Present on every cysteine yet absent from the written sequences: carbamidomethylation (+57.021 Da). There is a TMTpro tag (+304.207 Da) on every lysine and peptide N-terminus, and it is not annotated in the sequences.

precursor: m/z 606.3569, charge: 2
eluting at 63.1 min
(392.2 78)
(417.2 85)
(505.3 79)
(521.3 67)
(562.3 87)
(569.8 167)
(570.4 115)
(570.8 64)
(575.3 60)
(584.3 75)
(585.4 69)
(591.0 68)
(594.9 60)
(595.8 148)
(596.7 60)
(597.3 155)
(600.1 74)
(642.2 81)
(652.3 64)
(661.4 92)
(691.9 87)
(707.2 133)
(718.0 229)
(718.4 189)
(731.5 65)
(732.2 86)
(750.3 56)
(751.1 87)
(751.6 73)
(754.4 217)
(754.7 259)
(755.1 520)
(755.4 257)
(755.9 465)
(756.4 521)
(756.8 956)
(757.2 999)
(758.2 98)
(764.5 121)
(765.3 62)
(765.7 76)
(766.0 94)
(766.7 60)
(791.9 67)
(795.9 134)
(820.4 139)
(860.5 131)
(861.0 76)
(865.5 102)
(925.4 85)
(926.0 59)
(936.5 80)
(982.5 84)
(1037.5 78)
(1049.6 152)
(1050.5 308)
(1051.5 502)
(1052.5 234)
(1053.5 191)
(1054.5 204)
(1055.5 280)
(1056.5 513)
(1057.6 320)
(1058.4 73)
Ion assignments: [(718.4, "b5"), (597.3, "precursor-H2O^2"), (820.4, "y8"), (707.2, "y7"), (865.5, "b6"), (661.4, "b4"), (562.3, "b3"), (936.5, "b7"), (505.3, "b2"), (392.2, "b1"), (1037.5, "b8")]
Possible identities:
1. SIGVGFATR, 0.90
Modifications: only the fixed ones
Calculated monoisotopic mass: 1210.6995 Da
Mass error: -0.2 ppm
Intensity explained: 11%
Bond coverage: 8 of 8
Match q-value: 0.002
Protein's organism: Macaca mulatta
Order not fixed by the main ion series: none

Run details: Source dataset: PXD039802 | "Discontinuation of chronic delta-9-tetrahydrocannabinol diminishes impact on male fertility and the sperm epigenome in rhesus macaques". The sample under study is from Macaca mulatta. The sample: run type: fraction series; material: seminal fluid; mixed conditions: pre-THC, moderate THC, heavy THC and post-discontinuation samples plus pooled reference. The digestion used trypsin. Instrument: Orbitrap Fusion. Fragments were measured at unit resolution, so match them within 0.5 m/z.